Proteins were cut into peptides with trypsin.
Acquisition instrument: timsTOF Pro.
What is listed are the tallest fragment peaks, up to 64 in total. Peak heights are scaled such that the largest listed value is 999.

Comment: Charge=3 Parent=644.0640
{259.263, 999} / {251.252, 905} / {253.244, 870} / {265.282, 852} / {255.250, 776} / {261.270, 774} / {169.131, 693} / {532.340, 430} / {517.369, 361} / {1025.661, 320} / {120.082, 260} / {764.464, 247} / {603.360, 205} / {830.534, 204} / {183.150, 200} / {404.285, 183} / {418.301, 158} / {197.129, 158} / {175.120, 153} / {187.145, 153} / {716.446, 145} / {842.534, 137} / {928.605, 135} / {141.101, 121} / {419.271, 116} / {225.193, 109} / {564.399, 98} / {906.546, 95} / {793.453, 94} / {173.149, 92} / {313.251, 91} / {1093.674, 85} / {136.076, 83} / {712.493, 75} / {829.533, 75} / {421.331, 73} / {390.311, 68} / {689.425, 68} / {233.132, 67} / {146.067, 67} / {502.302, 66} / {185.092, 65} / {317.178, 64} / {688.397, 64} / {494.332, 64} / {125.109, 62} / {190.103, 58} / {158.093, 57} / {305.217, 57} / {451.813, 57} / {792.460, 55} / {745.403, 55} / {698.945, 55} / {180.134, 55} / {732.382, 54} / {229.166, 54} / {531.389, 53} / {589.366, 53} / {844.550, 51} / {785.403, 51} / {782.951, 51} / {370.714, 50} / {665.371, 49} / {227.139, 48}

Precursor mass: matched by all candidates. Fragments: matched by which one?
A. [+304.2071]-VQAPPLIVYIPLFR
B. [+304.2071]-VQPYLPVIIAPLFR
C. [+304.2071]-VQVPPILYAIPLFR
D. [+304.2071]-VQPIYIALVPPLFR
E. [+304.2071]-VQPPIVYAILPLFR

B

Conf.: 99%
Fragment matches: y1 175.120; y5 603.360; y6 716.446; y7 829.533; y8 928.605; y9 1025.661; b1 404.285; b2 532.340; b4 792.460; y1-17 158.093; a4 764.464; F immonium 120.082; Y immonium 136.076; tag ion 305.217